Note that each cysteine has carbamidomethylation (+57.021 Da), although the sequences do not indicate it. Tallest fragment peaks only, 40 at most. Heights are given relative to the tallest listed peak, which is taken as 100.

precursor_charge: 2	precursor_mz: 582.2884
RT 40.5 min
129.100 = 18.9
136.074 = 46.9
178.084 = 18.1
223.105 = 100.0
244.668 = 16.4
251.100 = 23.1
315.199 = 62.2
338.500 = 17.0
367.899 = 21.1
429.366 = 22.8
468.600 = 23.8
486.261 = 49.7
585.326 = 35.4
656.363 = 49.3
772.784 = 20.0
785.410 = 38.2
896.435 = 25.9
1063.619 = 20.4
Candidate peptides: {"SYQEAVGNPAK": "confident, 99%"}
PTMs: none; Chemical formula: C50H78N14O18; Monoisotopic mass: 1162.5619 Da; Intensity explained: 74%; Residues the ladder does not order: S1-Y2, G7-N8, P9-K11
Peak labels: 129.100 -> y1-H2O | 136.074 -> imm. Y | 223.105 -> a2 | 251.100 -> b2 | 315.199 -> y3 | 486.261 -> y5 | 585.326 -> y6 | 656.363 -> y7 | 785.410 -> y8 | 896.435 -> y9-NH3

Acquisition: The sample: organism: Nicotiana benthamiana. Peptides were generated by digestion with trypsin. The mass spectrometer used was Orbitrap Exploris 480, with HCD as the fragmentation method.